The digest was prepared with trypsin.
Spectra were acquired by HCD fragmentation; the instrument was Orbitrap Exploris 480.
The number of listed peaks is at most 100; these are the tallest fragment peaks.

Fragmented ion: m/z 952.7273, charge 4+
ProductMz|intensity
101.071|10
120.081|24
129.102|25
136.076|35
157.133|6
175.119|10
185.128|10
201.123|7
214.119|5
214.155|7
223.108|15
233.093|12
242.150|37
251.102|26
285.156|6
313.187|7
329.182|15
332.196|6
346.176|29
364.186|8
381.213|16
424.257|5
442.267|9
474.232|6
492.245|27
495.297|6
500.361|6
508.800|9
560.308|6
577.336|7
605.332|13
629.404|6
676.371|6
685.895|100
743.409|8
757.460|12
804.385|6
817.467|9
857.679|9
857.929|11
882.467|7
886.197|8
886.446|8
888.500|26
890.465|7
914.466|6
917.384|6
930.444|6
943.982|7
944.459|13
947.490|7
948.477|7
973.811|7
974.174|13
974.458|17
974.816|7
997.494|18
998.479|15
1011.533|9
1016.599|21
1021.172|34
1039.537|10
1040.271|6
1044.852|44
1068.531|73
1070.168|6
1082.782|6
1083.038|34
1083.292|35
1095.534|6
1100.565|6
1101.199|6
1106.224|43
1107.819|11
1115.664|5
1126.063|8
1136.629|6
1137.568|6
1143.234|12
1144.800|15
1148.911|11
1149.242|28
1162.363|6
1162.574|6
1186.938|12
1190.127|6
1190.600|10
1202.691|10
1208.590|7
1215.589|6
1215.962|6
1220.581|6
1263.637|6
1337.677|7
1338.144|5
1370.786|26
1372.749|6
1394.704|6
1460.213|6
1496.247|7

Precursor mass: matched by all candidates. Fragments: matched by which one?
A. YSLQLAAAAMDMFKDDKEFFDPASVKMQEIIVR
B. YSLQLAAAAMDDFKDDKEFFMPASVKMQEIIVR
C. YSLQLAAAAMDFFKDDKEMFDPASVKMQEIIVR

Answer C: YSLQLAAAAMDFFKDDKEMFDPASVKMQEIIVR. The b and y ions that match come to 28 for A, 26 for B and 30 for C.

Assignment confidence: 99%
Assigned peaks: 101.07 (imm(Q)) | 120.08 (imm(F)) | 136.08 (imm(Y)) | 157.13 (int LA-CO) | 175.12 (y1) | 185.13 (int LA) | 201.12 (int SL) | 214.12 (int AAA) | 214.16 (int LQ-CO) | 223.11 (a2) | 233.09 (b2-H2O) | 242.15 (int LQ) | 251.10 (b2) | 285.16 (int AAAA) | 313.19 (int QLA) | 329.18 (int SLQ) | 346.18 (b3-H2O) | 364.19 (b3) | 442.27 (int SLQL) | 474.23 (b4-H2O) | 492.25 (b4) | 500.36 (y4) | 508.80 (y8++) | 577.34 (a5) | 605.33 (b5) | 629.40 (y5) | 676.37 (b6) | 685.90 (y12++) | 743.41 (y13++) | 757.46 (y6) | 882.47 (y15++) | 888.50 (y7) | 948.48 (precursor-NH3++++) | 973.81 (y24+++) | 997.49 (y25+++) | 1016.60 (y8) | 1021.17 (y26+++) | 1044.85 (y27+++) | 1068.53 (y18++) | 1106.22 (y29+++) | 1115.66 (y9) | 1126.06 (y19++) | 1148.91 (y30+++) | 1149.24 (y30+++ M+1) | 1190.13 (y20++) | 1202.69 (y10) | 1263.64 (y21++) | 1370.79 (y12) | 1394.70 (y23++) | 1460.21 (y24++)